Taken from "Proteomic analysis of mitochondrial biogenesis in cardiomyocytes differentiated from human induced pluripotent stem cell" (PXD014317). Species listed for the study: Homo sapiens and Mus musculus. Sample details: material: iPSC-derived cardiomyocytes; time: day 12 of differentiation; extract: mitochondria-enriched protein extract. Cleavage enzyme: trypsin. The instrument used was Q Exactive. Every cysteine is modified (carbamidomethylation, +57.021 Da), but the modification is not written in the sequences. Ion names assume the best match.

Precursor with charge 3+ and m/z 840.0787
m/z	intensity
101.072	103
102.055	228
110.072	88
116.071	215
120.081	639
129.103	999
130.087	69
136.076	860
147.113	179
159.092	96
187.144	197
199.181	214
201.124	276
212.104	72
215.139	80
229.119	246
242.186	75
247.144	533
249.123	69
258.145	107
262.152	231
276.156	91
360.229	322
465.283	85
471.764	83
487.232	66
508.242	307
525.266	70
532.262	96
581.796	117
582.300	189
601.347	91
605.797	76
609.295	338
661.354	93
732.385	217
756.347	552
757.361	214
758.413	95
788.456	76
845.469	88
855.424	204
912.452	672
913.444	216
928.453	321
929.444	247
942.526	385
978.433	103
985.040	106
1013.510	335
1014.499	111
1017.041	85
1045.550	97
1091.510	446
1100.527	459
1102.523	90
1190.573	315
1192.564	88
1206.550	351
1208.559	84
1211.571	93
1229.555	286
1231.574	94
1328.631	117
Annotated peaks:
mz,ion
147.113,y1
276.156,y2
508.242,y4
609.295,y5
756.347,y6
855.424,y7
912.452,y8
1013.510,y9
1100.527,y10
1229.555,y11
1328.631,y12
242.186,b2
928.453,b9
1091.510,b10
1190.573,b11
129.103,y1-18
130.087,y1-17
258.145,y2-18
1211.571,y11-18
582.300,b5-18
201.124,internal-VE-28
229.119,internal-VE
247.144,internal-VF
249.123,internal-FT
487.232,internal-KWGD
102.055,Imm-E
120.081,Imm-F
136.076,Imm-Y
159.092,Imm-W
Call: IKWGDAGAEYVVESTGVFTTMEK 0.99
Monoisotopic mass: 2517.2097 Da | Share of listed intensity explained: 65% | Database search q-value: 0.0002 | Taxon: Homo sapiens | Neutral mass: 2517.214 Da